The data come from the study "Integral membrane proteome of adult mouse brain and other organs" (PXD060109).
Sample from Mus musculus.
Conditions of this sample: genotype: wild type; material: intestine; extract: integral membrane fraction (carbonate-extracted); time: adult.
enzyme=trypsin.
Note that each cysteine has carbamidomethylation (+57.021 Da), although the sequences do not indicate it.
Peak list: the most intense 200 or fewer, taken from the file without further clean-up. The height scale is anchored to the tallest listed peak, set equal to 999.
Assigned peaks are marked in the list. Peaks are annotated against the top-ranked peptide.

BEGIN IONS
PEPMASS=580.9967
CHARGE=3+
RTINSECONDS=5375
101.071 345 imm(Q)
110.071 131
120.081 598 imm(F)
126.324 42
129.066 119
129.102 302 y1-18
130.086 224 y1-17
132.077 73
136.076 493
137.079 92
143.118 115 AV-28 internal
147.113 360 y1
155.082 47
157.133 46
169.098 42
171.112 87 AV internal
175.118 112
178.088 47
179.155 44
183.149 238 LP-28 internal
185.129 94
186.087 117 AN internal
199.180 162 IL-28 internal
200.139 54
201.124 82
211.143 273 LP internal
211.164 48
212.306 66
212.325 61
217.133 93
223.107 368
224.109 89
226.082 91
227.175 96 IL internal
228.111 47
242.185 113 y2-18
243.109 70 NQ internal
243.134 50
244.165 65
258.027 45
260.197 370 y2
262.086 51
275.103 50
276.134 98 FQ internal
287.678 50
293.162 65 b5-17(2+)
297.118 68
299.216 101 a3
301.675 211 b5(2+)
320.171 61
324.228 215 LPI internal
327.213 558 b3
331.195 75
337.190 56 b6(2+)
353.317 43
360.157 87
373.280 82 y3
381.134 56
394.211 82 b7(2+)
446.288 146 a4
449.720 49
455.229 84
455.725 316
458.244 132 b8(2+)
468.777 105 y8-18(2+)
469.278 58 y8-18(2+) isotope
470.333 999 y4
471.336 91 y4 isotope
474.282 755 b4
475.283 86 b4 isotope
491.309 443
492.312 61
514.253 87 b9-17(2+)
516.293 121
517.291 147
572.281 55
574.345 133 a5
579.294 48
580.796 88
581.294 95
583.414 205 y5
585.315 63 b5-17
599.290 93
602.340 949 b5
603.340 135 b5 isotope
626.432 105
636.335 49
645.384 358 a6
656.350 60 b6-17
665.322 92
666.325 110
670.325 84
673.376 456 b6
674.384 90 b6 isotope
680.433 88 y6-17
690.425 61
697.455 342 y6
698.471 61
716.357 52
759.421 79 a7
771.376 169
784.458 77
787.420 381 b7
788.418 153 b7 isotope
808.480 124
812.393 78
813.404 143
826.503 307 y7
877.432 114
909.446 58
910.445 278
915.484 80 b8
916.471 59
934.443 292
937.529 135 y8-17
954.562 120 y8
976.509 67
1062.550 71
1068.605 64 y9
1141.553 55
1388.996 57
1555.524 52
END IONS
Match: RAVFQANQENLPILK
Conf.: 0.99
Other candidates: n/a
Mods: none; Elemental formula: C78H129N23O22; Mass error: +0.0 ppm; Bond coverage: 12 of 14; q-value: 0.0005; From protein: Sodium/potassium-transporting ATPase subunit alpha-1 (Atp1a1, Q8VDN2); Protein positions: 430-444; Species: Mus musculus; Cleavage: one end was not made by the enzyme; Order taken from the database: R1-V3